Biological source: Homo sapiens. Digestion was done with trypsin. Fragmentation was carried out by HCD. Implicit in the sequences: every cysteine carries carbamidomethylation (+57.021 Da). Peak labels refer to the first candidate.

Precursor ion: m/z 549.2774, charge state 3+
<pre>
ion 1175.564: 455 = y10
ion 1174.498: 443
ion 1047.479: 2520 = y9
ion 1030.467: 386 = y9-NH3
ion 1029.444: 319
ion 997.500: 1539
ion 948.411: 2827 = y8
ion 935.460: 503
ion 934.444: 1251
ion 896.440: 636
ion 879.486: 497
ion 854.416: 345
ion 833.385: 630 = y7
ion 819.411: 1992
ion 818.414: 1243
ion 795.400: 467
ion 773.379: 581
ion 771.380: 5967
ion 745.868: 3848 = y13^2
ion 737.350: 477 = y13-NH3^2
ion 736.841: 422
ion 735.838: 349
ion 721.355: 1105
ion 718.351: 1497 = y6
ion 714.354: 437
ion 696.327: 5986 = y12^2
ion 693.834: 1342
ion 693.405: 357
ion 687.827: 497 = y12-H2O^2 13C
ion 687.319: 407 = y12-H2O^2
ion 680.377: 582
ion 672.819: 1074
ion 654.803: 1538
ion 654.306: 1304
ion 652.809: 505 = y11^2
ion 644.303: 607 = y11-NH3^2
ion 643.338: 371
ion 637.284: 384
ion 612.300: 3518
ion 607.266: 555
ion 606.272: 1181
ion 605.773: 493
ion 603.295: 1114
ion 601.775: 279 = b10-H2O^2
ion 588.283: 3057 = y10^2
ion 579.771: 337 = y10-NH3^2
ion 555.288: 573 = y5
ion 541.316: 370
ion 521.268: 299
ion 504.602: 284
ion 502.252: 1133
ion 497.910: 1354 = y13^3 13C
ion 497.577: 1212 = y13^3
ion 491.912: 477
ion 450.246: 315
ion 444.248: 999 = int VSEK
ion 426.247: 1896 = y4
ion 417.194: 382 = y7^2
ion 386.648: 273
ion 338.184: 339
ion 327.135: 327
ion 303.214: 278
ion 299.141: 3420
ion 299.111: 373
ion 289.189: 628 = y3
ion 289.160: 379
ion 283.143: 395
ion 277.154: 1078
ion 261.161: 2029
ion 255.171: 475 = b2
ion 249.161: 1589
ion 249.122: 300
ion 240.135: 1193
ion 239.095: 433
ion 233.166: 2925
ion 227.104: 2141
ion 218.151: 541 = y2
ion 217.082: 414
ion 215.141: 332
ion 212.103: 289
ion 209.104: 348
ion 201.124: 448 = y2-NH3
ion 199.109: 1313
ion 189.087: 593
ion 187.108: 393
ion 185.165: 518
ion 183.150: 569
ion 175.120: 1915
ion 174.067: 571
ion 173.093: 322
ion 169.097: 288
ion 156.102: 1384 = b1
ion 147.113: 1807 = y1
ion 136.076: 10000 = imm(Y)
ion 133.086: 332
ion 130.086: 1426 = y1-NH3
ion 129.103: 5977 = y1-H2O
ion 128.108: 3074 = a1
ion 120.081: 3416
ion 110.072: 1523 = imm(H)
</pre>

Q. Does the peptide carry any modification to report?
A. Yes. To be listed: acetylation on the N-terminus.

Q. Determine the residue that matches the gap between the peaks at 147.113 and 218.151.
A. Gap: 71.038 | Match: alanine (A) | Residue mass: 71.037

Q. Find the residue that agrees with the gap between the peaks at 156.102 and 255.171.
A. Peak-to-peak difference 99.069; matches valine (V), residue mass 99.068.

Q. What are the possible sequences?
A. [+42.0106]-LVSEKVDDYEHAAK (0.99)